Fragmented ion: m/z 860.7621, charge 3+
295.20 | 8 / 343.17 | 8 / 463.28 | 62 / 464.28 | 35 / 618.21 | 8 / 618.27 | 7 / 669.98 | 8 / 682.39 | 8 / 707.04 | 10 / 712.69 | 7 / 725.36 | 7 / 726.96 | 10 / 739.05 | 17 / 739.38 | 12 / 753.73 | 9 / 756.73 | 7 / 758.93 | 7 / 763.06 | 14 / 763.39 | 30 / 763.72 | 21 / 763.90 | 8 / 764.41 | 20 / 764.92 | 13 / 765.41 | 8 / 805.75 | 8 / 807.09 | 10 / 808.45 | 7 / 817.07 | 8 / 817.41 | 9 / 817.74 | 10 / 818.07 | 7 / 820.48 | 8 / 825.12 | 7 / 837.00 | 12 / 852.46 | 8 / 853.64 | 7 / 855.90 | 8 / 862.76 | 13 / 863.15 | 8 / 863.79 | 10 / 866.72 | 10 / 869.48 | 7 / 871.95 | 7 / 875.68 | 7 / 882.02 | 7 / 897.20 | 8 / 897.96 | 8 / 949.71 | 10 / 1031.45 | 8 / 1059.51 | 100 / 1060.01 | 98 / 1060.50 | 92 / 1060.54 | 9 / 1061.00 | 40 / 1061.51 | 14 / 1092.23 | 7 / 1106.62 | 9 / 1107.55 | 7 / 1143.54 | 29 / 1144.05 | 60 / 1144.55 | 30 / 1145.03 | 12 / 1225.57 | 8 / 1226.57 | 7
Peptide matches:
  AEALREISGRLAEMPADSGYPAYL	probable, 90%
Calculated monoisotopic mass: 2579.2690 Da; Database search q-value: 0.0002; Protein's organism: Homo sapiens; Observed mass: 2579.264 Da; Stretches of unproven order: A1-S8, G9-S18, G19-Y20
Peak labels: y2 295.20, y4 463.28, b20 3+ 707.04, b21 3+ 739.38, b22 3+ 763.06, b23 3+ 817.41, b8-H2O 852.46, y16 2+ 855.90, b17-H2O 2+ 897.20, b18 2+ 949.71, b20 2+ 1059.51, b22 2+ 1144.05

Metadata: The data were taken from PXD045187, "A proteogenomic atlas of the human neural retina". The origin of the sample is Homo sapiens. Sample details: material: neural retina; clinical group: healthy (no visual impairment). Digestion was done with chymotrypsin. Source instrument: timsTOF Pro 2. Expect fragment mass errors of up to 0.5 m/z.